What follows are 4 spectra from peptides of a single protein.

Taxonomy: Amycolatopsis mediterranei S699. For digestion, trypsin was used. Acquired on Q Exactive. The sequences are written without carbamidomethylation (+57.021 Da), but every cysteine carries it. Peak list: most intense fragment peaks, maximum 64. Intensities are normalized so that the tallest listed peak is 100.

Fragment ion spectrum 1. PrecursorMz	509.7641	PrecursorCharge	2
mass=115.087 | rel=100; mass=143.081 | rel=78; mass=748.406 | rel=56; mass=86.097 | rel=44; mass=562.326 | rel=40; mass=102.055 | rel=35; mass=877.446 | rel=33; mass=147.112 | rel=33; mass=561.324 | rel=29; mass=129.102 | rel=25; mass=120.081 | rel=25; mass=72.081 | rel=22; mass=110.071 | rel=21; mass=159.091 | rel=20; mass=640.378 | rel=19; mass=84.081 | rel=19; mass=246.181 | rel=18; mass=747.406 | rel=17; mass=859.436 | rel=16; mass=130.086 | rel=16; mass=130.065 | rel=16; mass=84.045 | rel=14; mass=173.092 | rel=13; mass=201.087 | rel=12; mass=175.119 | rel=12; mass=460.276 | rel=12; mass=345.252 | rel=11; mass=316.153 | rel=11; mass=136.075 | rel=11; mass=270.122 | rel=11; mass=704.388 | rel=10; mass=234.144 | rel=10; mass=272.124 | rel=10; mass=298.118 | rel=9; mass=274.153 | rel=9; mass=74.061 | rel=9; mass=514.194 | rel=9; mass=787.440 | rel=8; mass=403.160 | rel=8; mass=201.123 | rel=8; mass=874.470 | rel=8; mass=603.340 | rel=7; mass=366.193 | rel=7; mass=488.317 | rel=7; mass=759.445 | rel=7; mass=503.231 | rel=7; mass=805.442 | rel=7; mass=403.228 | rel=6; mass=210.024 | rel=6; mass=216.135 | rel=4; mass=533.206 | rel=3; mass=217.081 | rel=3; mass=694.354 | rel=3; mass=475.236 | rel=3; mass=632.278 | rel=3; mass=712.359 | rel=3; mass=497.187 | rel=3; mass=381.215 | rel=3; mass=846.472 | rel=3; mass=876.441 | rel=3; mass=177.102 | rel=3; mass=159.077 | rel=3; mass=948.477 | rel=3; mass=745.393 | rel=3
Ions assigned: 72.081 is imm(V), 74.061 is imm(T), 84.045 is imm(E-H2O), 84.081 is imm(K-NH3), 102.055 is imm(E), 115.087 is a(2), 129.102 is y(1)-H2O, 130.086 is y(1)-NH3, 143.081 is b(2), 147.112 is y(1), 159.091 is imm(W), 246.181 is y(2), 272.124 is b(3), 316.153 is int TDV, 345.252 is y(3), 403.160 is int WTD, 460.276 is y(4), 561.324 is y(5), 747.406 is y(6), 876.441 is y(7)
Putative IDs:
* AAEWTDVVK	0.99

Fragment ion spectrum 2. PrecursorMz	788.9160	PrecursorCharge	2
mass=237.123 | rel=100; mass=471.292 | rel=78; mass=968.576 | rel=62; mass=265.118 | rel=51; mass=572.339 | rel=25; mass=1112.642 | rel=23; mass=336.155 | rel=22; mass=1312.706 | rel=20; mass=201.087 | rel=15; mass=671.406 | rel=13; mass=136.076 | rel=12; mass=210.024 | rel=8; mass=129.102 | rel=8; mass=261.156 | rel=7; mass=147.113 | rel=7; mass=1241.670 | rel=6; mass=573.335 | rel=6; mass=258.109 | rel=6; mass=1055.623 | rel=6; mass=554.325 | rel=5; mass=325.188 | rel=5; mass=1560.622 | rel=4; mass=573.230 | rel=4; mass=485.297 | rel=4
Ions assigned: 129.102 is y(1)-H2O, 136.076 is imm(Y), 147.113 is y(1), 201.087 is int AE, 237.123 is a(2), 258.109 is int AEG, 261.156 is y(2), 265.118 is b(2), 325.188 is int PLN, 336.155 is b(3), 471.292 is y(4), 554.325 is y(5)-H2O, 572.339 is y(5), 671.406 is y(6), 968.576 is y(9), 1241.670 is y(12), 1312.706 is y(13)
Putative IDs:
* TYAEGSPSIVTPLNK	0.99

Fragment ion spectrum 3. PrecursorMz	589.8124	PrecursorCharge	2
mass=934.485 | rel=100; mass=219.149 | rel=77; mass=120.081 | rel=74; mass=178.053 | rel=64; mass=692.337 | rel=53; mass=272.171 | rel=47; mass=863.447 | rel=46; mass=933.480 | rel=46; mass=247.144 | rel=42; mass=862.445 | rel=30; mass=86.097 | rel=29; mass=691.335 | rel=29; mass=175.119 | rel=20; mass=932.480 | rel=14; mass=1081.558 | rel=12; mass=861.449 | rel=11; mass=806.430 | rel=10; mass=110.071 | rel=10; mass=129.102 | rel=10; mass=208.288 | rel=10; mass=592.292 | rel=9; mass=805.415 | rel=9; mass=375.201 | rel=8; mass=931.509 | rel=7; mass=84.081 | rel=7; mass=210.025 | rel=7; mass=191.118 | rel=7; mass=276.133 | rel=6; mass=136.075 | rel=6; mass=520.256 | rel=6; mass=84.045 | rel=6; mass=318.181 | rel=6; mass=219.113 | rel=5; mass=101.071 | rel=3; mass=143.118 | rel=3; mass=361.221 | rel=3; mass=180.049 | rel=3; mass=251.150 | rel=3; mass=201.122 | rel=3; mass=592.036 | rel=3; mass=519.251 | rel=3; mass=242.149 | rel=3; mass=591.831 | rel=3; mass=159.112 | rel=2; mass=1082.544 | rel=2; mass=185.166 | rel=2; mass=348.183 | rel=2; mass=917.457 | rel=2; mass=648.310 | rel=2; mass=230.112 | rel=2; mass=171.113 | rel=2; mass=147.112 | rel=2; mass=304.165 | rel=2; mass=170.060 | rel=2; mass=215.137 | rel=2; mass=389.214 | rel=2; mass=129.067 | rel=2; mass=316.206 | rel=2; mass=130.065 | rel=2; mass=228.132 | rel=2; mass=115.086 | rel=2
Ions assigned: 84.045 is imm(E-H2O), 86.097 is imm(L/I), 120.081 is imm(F), 175.119 is y(1), 219.149 is a(2), 242.149 is int AGI, 247.144 is b(2), 276.133 is int FAG, 304.165 is y(2), 318.181 is b(3), 375.201 is b(4), 519.251 is y(4), 691.335 is y(6), 861.449 is y(8), 932.480 is y(9)
Putative IDs:
* VFAGITANTER	0.99

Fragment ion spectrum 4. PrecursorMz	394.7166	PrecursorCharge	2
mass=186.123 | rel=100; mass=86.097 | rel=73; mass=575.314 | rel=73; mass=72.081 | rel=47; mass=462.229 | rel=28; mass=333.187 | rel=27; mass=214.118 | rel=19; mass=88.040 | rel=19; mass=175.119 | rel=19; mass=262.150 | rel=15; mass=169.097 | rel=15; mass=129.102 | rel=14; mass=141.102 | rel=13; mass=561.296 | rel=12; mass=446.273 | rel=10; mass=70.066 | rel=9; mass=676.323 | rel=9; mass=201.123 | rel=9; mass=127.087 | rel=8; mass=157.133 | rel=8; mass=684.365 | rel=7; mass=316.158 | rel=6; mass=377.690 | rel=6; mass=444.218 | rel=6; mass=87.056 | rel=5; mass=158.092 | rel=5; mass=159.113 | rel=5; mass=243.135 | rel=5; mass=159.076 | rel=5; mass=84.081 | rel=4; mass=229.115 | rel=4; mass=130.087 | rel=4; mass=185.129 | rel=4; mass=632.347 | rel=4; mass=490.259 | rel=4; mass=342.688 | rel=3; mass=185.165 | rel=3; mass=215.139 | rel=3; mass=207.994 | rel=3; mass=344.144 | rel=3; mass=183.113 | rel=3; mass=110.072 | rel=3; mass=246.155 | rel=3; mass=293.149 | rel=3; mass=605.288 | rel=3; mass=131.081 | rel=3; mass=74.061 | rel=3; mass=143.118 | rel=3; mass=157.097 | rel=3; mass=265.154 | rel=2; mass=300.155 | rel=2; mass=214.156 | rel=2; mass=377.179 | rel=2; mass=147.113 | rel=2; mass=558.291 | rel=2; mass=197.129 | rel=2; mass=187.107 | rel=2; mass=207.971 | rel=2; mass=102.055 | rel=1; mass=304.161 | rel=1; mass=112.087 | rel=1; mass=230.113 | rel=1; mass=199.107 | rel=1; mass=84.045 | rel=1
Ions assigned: 72.081 is imm(V), 84.045 is imm(E-H2O), 86.097 is imm(L/I), 87.056 is a(1), 102.055 is imm(E), 112.087 is imm(R-NH3), 131.081 is int SA-CO, 158.092 is y(1)-NH3, 159.076 is int SA, 175.119 is y(1), 186.123 is a(2), 214.118 is b(2), 215.139 is int LE-CO, 243.135 is int LE, 246.155 is y(2), 316.158 is y(3)-NH3, 333.187 is y(3), 444.218 is y(4)-H2O, 462.229 is y(4), 558.291 is y(5)-NH3, 575.314 is y(5)
Putative IDs:
* NVLESAR	0.99
Probable second peptide in the scan: IADLDSR (2+, m/z 395.21): 185.129 is b(2), 262.150 is y(2), 300.155 is b(3), 377.179 is y(3), 490.259 is y(4), 605.288 is y(5), 676.323 is y(6)

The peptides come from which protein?
Fumarate hydratase class II (fumC, A0A9R0P5K4).

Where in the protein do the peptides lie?
AAEWTDVVK (171-179), NVLESAR (364-370), VFAGITANTER (383-393), TYAEGSPSIVTPLNK (396-410).

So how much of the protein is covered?
The sequence coverage is 42 of 465 residues, equal to 9%.